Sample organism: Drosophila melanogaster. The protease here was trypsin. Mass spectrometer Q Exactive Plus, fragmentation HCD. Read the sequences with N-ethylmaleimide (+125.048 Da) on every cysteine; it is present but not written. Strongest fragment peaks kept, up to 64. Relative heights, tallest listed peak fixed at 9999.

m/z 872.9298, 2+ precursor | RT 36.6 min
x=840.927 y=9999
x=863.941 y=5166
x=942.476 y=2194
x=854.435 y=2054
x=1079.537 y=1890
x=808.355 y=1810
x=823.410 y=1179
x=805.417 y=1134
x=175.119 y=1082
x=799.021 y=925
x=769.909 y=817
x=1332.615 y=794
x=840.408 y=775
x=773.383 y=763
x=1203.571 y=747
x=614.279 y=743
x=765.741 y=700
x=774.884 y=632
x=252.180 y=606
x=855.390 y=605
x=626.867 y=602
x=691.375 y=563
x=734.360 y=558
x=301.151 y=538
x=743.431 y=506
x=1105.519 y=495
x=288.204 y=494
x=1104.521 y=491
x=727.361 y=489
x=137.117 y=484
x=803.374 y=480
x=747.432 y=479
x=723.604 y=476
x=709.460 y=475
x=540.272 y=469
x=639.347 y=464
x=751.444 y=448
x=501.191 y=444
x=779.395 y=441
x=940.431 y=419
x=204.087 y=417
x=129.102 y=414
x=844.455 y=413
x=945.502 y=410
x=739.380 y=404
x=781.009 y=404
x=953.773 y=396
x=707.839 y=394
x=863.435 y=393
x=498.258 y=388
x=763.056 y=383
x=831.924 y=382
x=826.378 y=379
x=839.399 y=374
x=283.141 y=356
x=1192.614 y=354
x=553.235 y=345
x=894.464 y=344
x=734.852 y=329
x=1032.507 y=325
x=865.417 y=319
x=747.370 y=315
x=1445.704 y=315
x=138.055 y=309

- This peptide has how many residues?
  It has 14 residues.

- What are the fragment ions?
  * 840.927 = prec-CH4SO++
* 942.476 = y(8)
* 1079.537 = y(9)
* 805.417 = y(7)
* 175.119 = y(1)
* 691.375 = y(6)
* 288.204 = y(2)
* 803.374 = b(6)
* 540.272 = y(9)++
* 940.431 = b(7)
* 739.380 = b(6)-CH4SO
* 1192.614 = y(10)
* 553.235 = b(4)
* 734.852 = y(12)++

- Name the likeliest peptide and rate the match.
  YLM(ox)ELHHNSTSQLR
P(correct): 0.99
Next best: none found

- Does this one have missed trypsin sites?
  No missed cleavages.

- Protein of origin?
  Splicing factor 3A subunit 3 (noi, O46106), residues 45 to 58.

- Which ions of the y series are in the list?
  y1, y2, y6, y7, y8, y9, y10 and y12.